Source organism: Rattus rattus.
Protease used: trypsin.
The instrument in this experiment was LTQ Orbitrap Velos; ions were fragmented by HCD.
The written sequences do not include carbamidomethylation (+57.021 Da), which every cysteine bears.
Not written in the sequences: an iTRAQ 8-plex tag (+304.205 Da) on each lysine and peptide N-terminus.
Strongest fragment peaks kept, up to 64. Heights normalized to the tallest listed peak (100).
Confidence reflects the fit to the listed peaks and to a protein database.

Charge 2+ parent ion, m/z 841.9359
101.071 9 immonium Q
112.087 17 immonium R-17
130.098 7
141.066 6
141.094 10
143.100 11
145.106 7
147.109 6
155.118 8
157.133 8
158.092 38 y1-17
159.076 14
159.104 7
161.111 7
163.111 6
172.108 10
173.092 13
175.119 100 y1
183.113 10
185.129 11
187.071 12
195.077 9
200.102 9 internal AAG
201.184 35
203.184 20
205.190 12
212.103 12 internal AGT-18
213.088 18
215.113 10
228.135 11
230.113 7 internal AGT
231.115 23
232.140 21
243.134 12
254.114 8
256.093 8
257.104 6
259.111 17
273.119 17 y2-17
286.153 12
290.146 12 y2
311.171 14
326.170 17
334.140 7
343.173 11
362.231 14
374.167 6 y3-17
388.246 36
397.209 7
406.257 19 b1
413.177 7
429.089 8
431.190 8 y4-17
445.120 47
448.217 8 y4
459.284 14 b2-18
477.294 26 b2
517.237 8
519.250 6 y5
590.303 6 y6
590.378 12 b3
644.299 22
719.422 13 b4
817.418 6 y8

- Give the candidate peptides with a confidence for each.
  * TALEM(+15.99)VQAAGTDR [99%]